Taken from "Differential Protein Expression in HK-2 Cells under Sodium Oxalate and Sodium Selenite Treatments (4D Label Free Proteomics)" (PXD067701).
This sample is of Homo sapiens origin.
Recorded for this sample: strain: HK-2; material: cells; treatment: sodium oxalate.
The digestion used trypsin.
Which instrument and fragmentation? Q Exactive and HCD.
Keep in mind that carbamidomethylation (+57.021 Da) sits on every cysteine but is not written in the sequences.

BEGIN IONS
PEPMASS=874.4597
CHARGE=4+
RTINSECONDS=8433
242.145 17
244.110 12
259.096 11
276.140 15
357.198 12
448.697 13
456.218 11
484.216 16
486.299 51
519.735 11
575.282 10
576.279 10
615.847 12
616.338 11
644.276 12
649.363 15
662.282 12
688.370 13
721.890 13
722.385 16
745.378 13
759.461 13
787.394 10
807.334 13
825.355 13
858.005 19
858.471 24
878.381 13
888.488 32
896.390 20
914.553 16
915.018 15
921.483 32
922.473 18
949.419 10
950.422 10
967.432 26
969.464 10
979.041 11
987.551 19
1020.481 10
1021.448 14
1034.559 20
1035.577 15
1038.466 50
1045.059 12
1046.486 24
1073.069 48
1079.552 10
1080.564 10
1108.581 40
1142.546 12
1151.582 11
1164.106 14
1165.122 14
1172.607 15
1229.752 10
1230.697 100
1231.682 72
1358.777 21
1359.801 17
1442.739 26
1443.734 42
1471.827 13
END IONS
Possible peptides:
1) EEFQQYAAALQAGMEIGWLKPVIGSQYPLEK - 99%
Molecular formula: C161H244N38O47S; Calculated monoisotopic mass: 3493.7592 Da; Precursor error: +14.4 ppm; Share of listed intensity explained: 53%; Bond coverage: 18 of 30; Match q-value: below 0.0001; Source protein: Quinone oxidoreductase (CRYZ, Q08257); Precursor neutral mass: 3493.810 Da
Identified fragments:
1230.697 y11
486.299 y4
1038.466 b9
1073.069 y19²⁺
1108.581 y20²⁺
921.483 y8
967.432 b8
1358.777 y12
896.390 b7
1034.559 y9
858.005 y15²⁺
1172.607 y21²⁺
649.363 y5
1035.577 y18-H2O²⁺
1164.106 y21-NH3²⁺
1021.448 b9-NH3
825.355 b6
878.381 b7-H2O
1471.827 y13
807.334 b6-H2O
662.282 b5
644.276 b5-H2O
357.198 int. IGW
244.110 int. GW
615.847 y11²⁺
979.041 y17²⁺
259.096 b2
950.422 b8-H2O 13C
949.419 b8-H2O
1079.552 y29³⁺